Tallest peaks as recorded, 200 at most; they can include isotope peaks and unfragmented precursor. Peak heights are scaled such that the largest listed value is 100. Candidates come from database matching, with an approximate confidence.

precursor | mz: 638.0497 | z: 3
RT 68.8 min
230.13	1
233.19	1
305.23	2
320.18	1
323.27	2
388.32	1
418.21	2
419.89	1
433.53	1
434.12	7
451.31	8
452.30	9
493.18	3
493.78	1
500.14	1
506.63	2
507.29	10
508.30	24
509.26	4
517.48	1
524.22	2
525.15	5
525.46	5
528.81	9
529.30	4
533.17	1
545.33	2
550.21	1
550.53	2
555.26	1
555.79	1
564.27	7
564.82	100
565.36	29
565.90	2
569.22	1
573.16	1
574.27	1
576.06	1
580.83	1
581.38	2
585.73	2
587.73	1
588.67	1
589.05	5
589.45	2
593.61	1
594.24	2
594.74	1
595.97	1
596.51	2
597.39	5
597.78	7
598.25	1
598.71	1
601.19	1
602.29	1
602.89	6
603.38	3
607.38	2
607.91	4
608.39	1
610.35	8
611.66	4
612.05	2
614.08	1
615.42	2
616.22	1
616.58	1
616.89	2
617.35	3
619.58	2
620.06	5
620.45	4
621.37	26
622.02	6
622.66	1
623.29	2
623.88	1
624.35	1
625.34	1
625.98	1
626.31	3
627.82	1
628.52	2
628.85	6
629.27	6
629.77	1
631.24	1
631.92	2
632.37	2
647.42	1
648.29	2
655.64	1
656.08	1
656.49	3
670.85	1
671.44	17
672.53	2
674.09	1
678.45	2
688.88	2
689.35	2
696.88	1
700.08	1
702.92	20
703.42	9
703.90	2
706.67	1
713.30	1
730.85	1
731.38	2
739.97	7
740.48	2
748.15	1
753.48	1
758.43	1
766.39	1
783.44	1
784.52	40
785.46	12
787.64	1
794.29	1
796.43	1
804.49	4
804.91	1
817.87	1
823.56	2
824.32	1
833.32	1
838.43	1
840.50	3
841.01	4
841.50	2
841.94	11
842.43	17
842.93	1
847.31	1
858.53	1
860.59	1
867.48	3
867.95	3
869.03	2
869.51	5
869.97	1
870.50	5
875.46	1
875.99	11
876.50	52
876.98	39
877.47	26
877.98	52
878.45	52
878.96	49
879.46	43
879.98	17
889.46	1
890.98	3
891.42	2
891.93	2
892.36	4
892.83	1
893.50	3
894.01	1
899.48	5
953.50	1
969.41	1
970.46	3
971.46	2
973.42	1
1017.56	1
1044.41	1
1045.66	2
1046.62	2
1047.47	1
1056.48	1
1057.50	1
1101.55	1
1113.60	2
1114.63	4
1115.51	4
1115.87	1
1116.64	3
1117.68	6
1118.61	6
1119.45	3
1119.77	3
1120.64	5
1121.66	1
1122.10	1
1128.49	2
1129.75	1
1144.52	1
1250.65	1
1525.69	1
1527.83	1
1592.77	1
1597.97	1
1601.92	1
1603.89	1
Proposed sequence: (tmtpro)-EK(tmtpro)FDLYGK(tmtpro)
How sure: 99%
Other contenders: none
PTMs: a TMTpro tag on the N-terminus, a TMTpro tag on K2 and a TMTpro tag on K8; Molecular formula: C71[13C]21H145N13[15N]6O23; Calculated monoisotopic mass: 1911.1287 Da; Mass error: -0.8 ppm; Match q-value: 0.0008; Source protein: ABC transport protein BldKB (KY5_5222c, A0A291QEL2); Protein positions: 400-407; Taxon: Streptomyces formicae
Peak identities:
451.31 → y1
507.29 → b3^2
508.30 → y2
509.26 → y2+i
564.82 → b4^2
621.37 → b5^2
671.44 → y3
672.53 → y3+i
702.92 → b6^2
739.97 → y7^2
784.52 → y4
785.46 → y4+i
899.48 → y5

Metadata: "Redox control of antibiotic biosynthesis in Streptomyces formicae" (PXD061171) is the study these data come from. Species: Streptomyces formicae. Experimental condition: material: whole-cell biomass; medium: SFM agar; time: 5 days growth. Enzymatic digestion was performed using trypsin. Spectra were acquired by CID fragmentation; the instrument was Orbitrap Eclipse. MS2 resolution: low (0.5 m/z tolerance).